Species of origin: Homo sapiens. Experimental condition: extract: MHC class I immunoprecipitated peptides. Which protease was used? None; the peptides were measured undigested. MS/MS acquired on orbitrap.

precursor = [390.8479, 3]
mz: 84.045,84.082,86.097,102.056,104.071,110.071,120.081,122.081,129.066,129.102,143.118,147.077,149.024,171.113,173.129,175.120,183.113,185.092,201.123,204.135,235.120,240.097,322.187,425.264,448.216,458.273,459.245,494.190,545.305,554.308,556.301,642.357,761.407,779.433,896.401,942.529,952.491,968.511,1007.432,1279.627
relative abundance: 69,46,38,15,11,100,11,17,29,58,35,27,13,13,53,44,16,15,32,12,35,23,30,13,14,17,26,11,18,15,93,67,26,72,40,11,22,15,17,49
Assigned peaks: 175.120 [y1] | 322.187 [y2] | 459.245 [y3] | 556.301 [y4] | 896.401 [y7-NH3] | 448.216 [y7-H2O²⁺] | 240.097 [b2-H2O] | 102.056 [a1] | 84.045 [imm E-H2O] | 110.071 [imm H] | 120.081 [imm F]
Top candidate: EQQDNPHFR
Confidence in the match: 0.99
Modified residues: none | Chemical formula: C49H71N17O17 | Monoisotopic mass: 1169.5214 Da | Precursor mass error: +0.4 ppm | Share of listed intensity explained: 37% | Cleavages seen: 4 of 8 | Protein match: Tetratricopeptide repeat protein 14 (TTC14, Q96N46) | Position in protein: 24-32 | Protein's organism: Homo sapiens | Residues whose order the peaks leave open: E1-N5